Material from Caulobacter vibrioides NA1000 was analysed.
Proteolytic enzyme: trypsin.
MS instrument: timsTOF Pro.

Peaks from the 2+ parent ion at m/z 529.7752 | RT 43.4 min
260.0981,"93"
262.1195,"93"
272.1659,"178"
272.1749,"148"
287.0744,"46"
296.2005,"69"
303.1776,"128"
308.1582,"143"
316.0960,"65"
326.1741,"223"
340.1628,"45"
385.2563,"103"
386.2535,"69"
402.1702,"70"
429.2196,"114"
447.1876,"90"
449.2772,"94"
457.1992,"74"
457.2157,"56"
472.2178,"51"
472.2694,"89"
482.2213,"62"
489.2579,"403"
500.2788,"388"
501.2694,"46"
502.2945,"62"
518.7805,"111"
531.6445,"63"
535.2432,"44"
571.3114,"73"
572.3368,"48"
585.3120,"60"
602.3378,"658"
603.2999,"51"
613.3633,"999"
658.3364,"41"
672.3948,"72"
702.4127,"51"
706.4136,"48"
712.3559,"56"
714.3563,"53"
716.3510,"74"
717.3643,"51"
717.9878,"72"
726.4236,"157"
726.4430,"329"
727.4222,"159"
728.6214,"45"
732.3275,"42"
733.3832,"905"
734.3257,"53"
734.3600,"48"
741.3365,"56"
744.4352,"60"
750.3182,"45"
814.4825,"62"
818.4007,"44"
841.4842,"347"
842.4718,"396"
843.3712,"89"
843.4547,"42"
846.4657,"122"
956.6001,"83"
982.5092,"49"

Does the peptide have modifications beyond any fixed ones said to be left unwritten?
The answer is no.

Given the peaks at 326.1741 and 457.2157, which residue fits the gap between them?
Measured gap 131.0416 versus residue mass 131.0405: a match to methionine (M).

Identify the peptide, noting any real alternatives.
DPLMIWGAR [99%]

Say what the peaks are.
303.1776 -> y3 | 489.2579 -> y4 | 602.3378 -> y5 | 733.3832 -> y6 | 846.4657 -> y7 | 472.2694 -> y8^2 | 326.1741 -> b3 | 457.2157 -> b4 | 585.3120 -> y5-NH3 | 716.3510 -> y6-NH3 | 308.1582 -> b3-H2O | 429.2196 -> a4

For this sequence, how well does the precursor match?
We calculate m/z 529.7762, so the error is -1.9 ppm.

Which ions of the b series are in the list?
b3 and b4.

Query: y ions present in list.
y3, y4, y5, y6, y7 and y8.

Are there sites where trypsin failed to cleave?
No.